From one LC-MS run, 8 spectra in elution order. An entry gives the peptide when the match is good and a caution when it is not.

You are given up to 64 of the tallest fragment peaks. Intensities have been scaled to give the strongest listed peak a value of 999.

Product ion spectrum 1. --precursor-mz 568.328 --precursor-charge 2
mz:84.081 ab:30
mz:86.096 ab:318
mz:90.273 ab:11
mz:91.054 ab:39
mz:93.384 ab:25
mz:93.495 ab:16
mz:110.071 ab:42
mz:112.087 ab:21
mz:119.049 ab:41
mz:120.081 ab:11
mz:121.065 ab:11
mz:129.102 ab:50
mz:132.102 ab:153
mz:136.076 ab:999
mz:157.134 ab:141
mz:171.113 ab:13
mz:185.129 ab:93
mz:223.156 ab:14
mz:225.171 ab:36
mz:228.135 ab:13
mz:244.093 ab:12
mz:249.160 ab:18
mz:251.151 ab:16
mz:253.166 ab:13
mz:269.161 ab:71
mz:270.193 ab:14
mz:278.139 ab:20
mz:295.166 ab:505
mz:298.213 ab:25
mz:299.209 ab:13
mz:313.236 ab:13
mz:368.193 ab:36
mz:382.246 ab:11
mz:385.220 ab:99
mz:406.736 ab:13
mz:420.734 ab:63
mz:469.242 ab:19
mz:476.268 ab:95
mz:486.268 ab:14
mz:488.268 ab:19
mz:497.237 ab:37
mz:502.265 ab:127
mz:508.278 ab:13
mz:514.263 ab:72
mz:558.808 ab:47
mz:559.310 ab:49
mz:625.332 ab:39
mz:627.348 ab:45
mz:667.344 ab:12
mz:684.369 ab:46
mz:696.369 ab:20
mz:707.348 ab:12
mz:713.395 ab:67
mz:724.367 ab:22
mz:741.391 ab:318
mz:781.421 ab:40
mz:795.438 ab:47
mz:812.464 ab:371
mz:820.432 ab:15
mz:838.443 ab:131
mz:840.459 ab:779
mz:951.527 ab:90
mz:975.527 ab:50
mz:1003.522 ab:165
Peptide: AILGGVDQIHI, confident
Fragment assignments:
mz,ion
132.10,y1+
269.16,y2+
382.25,y3+
625.33,y5+
781.42,y7+
838.44,y8+
951.53,y9+
476.27,y9++
185.13,b2+
298.21,b3+
251.15,y2-H2O+
820.43,y8-H2O+
157.13,a2+
228.14,int(LGG)
86.10,immonium L/I
110.07,immonium H

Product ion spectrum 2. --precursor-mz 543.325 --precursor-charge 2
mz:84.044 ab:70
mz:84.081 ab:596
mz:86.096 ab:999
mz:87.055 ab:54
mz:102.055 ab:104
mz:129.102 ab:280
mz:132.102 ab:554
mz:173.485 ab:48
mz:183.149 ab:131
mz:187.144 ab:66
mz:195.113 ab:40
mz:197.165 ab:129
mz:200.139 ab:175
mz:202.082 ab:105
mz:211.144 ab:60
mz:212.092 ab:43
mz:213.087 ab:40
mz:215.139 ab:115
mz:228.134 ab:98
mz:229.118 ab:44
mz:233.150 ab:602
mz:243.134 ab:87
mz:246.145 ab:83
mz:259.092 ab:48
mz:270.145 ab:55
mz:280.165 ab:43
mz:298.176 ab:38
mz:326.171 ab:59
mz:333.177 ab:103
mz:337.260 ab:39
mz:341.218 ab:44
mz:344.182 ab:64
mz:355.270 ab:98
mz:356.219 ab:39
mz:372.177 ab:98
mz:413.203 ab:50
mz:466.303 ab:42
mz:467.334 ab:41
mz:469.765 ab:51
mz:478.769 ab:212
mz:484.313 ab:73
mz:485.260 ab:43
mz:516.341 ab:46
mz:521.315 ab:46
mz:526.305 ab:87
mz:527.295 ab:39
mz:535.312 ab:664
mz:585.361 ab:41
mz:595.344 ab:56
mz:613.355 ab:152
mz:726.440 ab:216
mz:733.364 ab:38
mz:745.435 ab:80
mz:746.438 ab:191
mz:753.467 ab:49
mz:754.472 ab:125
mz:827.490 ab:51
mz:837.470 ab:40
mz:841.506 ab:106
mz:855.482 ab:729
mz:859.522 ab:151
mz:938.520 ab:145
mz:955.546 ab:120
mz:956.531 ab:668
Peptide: KMLGIPISNI, leaning / ELLKELLDL, doubtful
Fragment assignments under the best match:
mz,ion
132.10,y1+
246.15,y2+
333.18,y3+
753.47,b7+
228.13,y2-H2O+
229.12,y2-NH3+
526.31,b5-NH3+
84.08,immonium K-NH3
86.10,immonium L/I
87.06,immonium N
Likely also present: KLIEELETL [z=2] - y2+ 233.15, b3+ 355.27, b4+ 484.31, b5+ 613.36, b6+ 726.44, y6+ 733.36, b7+ 855.48, b8+ 956.53

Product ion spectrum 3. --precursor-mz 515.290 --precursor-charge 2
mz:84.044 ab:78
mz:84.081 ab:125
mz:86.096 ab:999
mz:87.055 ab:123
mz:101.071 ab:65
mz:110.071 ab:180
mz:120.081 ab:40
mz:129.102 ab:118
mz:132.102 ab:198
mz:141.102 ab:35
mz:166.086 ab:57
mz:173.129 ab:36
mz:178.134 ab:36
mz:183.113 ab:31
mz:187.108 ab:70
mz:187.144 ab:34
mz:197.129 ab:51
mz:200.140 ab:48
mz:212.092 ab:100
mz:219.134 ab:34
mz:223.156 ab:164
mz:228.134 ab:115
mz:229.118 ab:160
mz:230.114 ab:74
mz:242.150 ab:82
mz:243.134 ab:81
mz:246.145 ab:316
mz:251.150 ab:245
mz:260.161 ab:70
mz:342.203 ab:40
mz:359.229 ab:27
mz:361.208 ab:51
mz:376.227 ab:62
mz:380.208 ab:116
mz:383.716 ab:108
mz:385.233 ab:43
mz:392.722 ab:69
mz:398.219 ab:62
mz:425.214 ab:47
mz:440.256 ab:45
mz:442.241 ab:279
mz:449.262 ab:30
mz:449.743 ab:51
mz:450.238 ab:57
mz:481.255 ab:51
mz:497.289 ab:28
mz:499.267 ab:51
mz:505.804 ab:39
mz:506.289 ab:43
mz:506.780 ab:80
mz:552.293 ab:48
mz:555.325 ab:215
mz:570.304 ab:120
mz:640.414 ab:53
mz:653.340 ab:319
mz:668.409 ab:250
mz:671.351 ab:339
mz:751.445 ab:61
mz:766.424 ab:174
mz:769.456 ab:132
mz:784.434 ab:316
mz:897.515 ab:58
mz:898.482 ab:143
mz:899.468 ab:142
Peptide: HLFTATINL, confident
From protein: Tight junction protein 2 (TJP2, Q9UDY2); Position in protein: 852-860
Fragment assignments:
mz,ion
132.10,y1+
246.15,y2+
359.23,y3+
251.15,b2+
398.22,b3+
499.27,b4+
570.30,b5+
671.35,b6+
784.43,b7+
392.72,b7++
898.48,b8+
449.74,b8++
228.13,y2-H2O+
229.12,y2-NH3+
342.20,y3-NH3+
380.21,b3-H2O+
481.26,b4-H2O+
552.29,b5-H2O+
653.34,b6-H2O+
766.42,b7-H2O+
383.72,b7-H2O++
223.16,a2+
506.29,p-H2O++
506.78,p-NH3++
86.10,immonium L/I
87.06,immonium N
110.07,immonium H
120.08,immonium F

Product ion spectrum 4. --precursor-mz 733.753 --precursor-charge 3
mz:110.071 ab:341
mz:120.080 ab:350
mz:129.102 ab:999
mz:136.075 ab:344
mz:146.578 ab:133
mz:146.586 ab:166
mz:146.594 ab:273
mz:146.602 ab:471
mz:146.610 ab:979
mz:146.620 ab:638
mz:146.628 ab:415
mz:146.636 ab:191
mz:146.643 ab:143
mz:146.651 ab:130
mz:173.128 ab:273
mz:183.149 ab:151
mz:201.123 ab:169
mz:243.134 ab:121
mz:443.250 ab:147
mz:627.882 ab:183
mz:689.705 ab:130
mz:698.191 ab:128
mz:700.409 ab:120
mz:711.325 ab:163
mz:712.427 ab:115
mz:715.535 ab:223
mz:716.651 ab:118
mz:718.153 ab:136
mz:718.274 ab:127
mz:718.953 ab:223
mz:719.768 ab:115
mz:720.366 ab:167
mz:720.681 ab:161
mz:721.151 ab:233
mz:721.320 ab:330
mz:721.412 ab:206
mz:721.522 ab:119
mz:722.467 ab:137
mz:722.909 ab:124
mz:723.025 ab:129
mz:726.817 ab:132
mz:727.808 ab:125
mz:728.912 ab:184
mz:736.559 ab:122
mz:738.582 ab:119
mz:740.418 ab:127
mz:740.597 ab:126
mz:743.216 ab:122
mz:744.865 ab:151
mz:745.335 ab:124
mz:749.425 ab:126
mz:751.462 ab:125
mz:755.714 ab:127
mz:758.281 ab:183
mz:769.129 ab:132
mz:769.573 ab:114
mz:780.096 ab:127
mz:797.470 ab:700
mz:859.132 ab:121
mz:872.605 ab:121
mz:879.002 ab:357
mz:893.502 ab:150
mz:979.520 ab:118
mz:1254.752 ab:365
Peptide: SILEYPIEPSGVLGAVATKVR, tentative
Fragment assignments:
mz,ion
1254.75,y13+
627.88,y13++
797.47,y16++
879.00,y17++
201.12,b2+
443.25,b4+
173.13,a2+
136.08,immonium Y

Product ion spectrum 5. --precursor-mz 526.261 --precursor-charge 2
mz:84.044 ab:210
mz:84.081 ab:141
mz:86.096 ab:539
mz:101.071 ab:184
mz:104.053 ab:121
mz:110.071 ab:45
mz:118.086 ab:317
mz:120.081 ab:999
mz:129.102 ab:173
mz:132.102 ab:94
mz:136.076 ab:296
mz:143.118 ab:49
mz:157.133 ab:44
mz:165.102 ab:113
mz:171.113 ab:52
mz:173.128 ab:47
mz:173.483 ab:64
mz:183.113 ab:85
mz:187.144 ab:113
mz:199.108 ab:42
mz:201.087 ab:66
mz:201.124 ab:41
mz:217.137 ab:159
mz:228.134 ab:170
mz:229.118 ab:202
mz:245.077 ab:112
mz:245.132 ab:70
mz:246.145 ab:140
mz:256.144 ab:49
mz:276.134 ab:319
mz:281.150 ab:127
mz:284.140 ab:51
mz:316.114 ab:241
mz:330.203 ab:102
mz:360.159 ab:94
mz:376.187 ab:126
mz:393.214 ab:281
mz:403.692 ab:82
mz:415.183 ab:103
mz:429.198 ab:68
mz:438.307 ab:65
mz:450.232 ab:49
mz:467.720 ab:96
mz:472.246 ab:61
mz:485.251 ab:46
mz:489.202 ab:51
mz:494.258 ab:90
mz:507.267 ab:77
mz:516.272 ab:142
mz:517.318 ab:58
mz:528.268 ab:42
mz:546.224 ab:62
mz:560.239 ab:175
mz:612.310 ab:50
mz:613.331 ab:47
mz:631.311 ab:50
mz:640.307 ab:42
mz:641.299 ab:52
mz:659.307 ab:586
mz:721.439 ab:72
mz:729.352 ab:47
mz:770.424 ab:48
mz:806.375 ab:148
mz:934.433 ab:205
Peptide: MLDEAVFQV, confident
From protein: Neuron navigator 1 (NAV1, Q8NEY1); Position in protein: 1457-1465
Fragment assignments:
mz,ion
118.09,y1+
246.15,y2+
393.21,y3+
245.13,b2+
360.16,b3+
489.20,b4+
560.24,b5+
659.31,b6+
806.38,b7+
934.43,b8+
228.13,y2-H2O+
229.12,y2-NH3+
376.19,y3-NH3+
641.30,b6-H2O+
217.14,a2+
631.31,a6+
143.12,int(AV-CO)
171.11,int(AV)
201.09,int(EA)
245.08,int(DE)
276.13,int(FQ)
316.11,int(DEA)
415.18,int(DEAV)
429.20,int(LDEA)
84.04,immonium E-H2O
86.10,immonium L/I
101.07,immonium Q
104.05,immonium M
120.08,immonium F

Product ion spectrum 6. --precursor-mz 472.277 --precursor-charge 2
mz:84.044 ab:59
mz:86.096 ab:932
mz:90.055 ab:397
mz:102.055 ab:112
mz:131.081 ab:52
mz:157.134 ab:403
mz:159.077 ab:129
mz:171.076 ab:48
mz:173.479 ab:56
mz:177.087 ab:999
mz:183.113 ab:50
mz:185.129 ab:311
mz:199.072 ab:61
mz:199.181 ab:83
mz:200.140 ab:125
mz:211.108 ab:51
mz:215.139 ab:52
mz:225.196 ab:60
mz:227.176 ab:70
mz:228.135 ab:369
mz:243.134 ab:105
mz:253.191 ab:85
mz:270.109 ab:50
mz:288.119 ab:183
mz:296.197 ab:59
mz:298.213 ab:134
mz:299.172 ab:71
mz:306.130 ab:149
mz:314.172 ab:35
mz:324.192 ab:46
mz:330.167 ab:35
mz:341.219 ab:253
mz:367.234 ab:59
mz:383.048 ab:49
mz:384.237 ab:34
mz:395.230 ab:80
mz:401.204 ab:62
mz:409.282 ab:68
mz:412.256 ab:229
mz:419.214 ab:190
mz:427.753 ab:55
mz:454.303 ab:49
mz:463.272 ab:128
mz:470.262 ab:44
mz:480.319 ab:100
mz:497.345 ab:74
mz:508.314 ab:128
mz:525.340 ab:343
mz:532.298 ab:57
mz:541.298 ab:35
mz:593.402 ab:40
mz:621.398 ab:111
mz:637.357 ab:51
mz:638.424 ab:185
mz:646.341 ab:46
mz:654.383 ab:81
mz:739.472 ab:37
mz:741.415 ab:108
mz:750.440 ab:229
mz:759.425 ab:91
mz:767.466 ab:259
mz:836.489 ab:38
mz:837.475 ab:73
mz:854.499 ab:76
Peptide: ALLNLLESA, confident
From protein: Receptor-type tyrosine-protein phosphatase C (PTPRC, P08575); Position in protein: 1181-1189
Fragment assignments:
mz,ion
90.06,y1+
177.09,y2+
306.13,y3+
419.21,y4+
532.30,y5+
646.34,y6+
759.43,y7+
185.13,b2+
298.21,b3+
412.26,b4+
525.34,b5+
638.42,b6+
767.47,b7+
854.50,b8+
159.08,y2-H2O+
288.12,y3-H2O+
401.20,y4-H2O+
741.42,y7-H2O+
395.23,b4-NH3+
508.31,b5-NH3+
621.40,b6-NH3+
750.44,b7-NH3+
836.49,b8-H2O+
837.48,b8-NH3+
157.13,a2+
497.35,a5+
739.47,a7+
463.27,p-H2O++
199.18,int(LL-CO)
200.14,int(LN-CO)
215.14,int(LE-CO)
227.18,int(LL)
228.14,int(LN)
243.13,int(LE)
330.17,int(LES)
341.22,int(LLN)
454.30,int(LLNL)
470.26,int(NLLE)
84.04,immonium E-H2O
86.10,immonium L/I
102.06,immonium E

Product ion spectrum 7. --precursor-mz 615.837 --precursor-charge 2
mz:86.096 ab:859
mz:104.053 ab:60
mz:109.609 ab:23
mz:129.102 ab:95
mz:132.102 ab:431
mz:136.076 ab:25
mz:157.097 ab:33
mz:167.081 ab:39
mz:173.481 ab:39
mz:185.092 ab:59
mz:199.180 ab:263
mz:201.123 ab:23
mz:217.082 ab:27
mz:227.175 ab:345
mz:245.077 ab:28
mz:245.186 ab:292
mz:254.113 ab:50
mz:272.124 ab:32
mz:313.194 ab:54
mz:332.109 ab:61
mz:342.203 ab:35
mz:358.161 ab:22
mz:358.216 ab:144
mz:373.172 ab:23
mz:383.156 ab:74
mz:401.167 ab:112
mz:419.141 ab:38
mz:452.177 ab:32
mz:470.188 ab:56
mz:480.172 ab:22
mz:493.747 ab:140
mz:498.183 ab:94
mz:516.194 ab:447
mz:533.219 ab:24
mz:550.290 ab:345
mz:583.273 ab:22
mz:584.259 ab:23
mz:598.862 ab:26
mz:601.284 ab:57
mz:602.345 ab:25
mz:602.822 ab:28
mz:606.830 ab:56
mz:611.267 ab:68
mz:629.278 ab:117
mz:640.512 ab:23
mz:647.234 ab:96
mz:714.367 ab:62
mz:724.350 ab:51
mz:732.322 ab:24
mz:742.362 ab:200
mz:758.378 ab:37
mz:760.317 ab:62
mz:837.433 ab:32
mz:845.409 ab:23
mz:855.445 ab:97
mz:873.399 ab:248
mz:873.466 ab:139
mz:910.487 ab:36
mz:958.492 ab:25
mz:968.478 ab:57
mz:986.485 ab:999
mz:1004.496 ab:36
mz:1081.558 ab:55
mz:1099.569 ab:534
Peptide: LLMPSSEDLLL, confident
From protein: E3 ubiquitin-protein ligase listerin (LTN1, O94822); Position in protein: 838-848
Fragment assignments:
mz,ion
132.10,y1+
245.19,y2+
602.35,y5+
1004.50,y9+
227.18,b2+
358.22,b3+
758.38,b7+
873.40,b8+
986.49,b9+
1099.57,b10+
855.45,y8-H2O+
968.48,b9-H2O+
1081.56,b10-H2O+
199.18,a2+
845.41,a8+
958.49,a9+
606.83,p-H2O++
157.10,int(PS-CO)
167.08,int(PS-H2O)
185.09,int(PS)
217.08,int(SE)
245.08,int(ED)
254.11,int(PSS-H2O)
272.12,int(PSS)
332.11,int(SED)
342.20,int(DLL)
358.16,int(EDL)
401.17,int(PSSE)
419.14,int(SSED)
516.19,int(PSSED)
629.28,int(PSSEDL)
86.10,immonium L/I
104.05,immonium M

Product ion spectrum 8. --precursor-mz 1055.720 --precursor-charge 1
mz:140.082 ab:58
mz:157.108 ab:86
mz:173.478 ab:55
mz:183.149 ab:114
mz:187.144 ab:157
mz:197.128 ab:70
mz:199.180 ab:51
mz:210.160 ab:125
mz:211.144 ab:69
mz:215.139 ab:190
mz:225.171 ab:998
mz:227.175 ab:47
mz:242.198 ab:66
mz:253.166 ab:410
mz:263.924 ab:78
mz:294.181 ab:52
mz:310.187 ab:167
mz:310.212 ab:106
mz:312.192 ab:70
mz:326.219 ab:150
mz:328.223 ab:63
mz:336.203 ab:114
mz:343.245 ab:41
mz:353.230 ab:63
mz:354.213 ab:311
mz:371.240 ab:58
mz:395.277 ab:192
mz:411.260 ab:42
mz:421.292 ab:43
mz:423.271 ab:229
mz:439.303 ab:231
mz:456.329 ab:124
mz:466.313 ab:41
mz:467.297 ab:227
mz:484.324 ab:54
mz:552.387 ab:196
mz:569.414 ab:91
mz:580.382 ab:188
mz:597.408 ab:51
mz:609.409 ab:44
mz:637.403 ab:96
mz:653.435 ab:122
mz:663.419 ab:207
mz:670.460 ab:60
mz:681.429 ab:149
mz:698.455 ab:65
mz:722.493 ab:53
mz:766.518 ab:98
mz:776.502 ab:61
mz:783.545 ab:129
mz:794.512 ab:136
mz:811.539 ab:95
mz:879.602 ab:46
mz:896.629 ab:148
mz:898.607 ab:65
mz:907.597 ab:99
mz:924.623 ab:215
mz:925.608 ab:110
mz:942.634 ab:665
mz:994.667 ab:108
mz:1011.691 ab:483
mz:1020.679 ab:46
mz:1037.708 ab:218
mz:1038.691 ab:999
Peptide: not identified

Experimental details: The sample under study is from Homo sapiens. The peptides were analyzed without enzymatic digestion. The spectra come from Orbitrap Fusion, and fragmentation was by HCD.